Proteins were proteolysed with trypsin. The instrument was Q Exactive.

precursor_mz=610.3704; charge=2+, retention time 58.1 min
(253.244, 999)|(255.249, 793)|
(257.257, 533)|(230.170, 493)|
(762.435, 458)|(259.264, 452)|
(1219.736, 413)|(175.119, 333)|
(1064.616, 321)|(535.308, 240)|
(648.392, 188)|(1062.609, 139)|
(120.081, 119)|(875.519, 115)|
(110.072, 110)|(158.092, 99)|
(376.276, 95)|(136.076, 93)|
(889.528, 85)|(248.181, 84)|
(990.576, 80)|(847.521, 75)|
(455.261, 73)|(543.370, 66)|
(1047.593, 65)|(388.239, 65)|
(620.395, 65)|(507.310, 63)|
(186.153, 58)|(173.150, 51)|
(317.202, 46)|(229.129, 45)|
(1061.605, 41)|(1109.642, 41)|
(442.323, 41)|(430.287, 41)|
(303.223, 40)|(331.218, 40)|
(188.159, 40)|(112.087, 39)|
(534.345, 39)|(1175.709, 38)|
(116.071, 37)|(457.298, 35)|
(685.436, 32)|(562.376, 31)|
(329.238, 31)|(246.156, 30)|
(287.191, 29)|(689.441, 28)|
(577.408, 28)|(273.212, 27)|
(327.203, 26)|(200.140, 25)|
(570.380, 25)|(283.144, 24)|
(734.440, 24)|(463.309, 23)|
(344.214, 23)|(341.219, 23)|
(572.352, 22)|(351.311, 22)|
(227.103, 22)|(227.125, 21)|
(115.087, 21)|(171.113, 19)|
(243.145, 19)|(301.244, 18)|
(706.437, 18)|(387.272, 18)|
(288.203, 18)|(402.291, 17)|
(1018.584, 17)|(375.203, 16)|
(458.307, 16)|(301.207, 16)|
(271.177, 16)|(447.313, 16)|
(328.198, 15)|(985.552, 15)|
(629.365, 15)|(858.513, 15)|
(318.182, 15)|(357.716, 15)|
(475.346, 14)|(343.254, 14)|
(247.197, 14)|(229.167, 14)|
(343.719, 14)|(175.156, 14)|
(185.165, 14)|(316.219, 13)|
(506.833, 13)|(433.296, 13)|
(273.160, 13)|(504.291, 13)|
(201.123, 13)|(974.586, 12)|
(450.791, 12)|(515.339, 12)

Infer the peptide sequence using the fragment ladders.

The precursor ion (m/z 610.3704, charge 2+) has a neutral mass of 1218.726 Da.

For the y series, read from the C-terminus and start from water plus a proton (19.018):
y1 175.119: +156.101 = R
y2 246.156: +71.037 = A
y4 458.307: +212.151 = possibly L/I + V
y5 572.352: +114.045 = N
y6 685.436: +113.084 = L/I
y8 889.528: +204.092 = possibly F + G
Whole peptide (MH+) minus the last y ion: 330.21 = T with the terminal +229.16

Beginning at a proton (1.007), read the b ions from the N-terminus:
b1 331.218: +330.211 = T with the terminal +229.16
b2 388.239: +57.021 = G
b3 535.308: +147.069 = F
b4 648.392: +113.084 = L/I
b5 762.435: +114.043 = N
b6 875.519: +113.084 = L/I
b7 974.586: +99.067 = V
Spacing between the final b ion and MH+ minus water: 227.14 = possibly A + R, or L/I + N, or Q + V

The matching sequence is [TMT6plex]-TGFINLVAR, which has a calculated mass of 1218.729 Da. These steps cannot tell L from I.

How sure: high
Fragment matches: tag ion at 230.17, b5 at 762.44, p at 1219.74, y1 at 175.12, b3 at 535.31, b4 at 648.39, imm F at 120.08, b6 at 875.52, y1-NH3 at 158.09, y8 at 889.53, a6 at 847.52, b2 at 388.24, a4 at 620.40, a3 at 507.31, y2-NH3 at 229.13, a1 at 303.22, b1 at 331.22, imm R-NH3 at 112.09, y6 at 685.44, y2 at 246.16, int. NLV at 327.20, a5 at 734.44, int. INL at 341.22, y5 at 572.35, int. FIN at 375.20, y4 at 458.31, y3-NH3 at 328.20, int. GFI at 318.18, b7 at 974.59